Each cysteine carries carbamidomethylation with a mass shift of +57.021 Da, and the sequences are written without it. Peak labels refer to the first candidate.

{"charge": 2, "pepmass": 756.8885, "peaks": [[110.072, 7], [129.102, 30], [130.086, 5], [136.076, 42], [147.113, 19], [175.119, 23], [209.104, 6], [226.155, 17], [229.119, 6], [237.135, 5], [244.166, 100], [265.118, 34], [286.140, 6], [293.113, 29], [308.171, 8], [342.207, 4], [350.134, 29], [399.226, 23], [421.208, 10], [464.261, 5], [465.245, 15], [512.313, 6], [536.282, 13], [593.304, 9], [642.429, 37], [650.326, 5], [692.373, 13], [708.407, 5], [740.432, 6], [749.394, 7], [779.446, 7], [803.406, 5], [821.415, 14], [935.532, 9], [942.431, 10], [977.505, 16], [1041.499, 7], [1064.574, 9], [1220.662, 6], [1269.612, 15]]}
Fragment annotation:
110.072 → immonium H
129.102 → y1-H2O
130.086 → y1-NH3
136.076 → immonium Y
147.113 → y1
209.104 → internal AH
226.155 → y2-H2O
229.119 → internal VE
237.135 → internal HV
244.166 → y2
265.118 → a2
286.140 → internal EGV
293.113 → b2
308.171 → internal VAH
350.134 → b3
465.245 → internal HVID
708.407 → y6
779.446 → y7
935.532 → y9
942.431 → b9
1041.499 → b10
1064.574 → y10
1220.662 → y12
1269.612 → b12
Matches:
- YEGVEGVAHVIDPK, probability 0.99
Mods: none; Theoretical neutral mass: 1511.7620 Da; Observed mass: 1511.762 Da; Residues the ladder does not order: Y1-E2, G6-V7, I11-D12

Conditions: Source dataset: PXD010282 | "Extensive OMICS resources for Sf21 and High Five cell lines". The study's record names Spodoptera frugiperda and Trichoplusia ni. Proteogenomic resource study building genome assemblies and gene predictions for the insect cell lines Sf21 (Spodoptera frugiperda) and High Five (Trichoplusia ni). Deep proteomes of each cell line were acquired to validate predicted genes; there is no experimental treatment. Sample details: strain: Sf21; material: cells; extract: tryptic peptides, high pH reversed-phase prefractionated; method: MaxQuant Andromeda peak list, HCD FTMS. Protein digestion was performed with trypsin. Where isotope peaks gave a fragment's charge, it was converted to its singly charged m/z.